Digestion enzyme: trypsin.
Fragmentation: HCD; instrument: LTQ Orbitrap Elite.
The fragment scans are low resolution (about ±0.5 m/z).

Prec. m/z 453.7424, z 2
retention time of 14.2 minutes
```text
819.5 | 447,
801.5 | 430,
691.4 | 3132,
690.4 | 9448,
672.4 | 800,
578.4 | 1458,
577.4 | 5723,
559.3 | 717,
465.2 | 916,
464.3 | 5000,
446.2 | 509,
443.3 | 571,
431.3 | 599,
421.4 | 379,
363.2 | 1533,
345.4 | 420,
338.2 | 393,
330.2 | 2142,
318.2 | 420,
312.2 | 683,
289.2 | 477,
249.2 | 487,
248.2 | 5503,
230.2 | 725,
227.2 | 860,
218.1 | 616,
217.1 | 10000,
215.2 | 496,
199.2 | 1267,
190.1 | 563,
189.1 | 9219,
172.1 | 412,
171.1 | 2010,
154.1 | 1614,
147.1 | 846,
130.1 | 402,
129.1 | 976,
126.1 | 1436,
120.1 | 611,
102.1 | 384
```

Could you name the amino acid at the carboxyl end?
K, lysine.

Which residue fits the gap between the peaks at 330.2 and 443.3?
Delta = 113.1; match: leucine or isoleucine (L/I) (residue mass 113.1).

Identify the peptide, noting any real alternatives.
SELLTDTK
Probability: 99%

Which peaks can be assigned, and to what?
217.1 = b(2) | 690.4 = y(6) | 189.1 = a(2) | 577.4 = y(5) | 248.2 = y(2) | 464.3 = y(4) | 691.4 = y(6) isotope | 330.2 = b(3) | 363.2 = y(3) | 578.4 = y(5) isotope | 199.2 = b(2)-H2O | 129.1 = y(1)-H2O | 465.2 = y(4) isotope | 147.1 = y(1) | 672.4 = y(6)-H2O | 230.2 = y(2)-H2O | 559.3 = y(5)-H2O | 312.2 = b(3)-H2O | 443.3 = b(4) | 446.2 = y(4)-H2O | 289.2 = y(5) 2+ | 819.5 = y(7) | 801.5 = y(7)-H2O

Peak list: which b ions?
b2, b3 and b4.

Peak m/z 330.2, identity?
That peak, m/z 330.2, is b(3): the first 3 residues (SEL), charge 1+.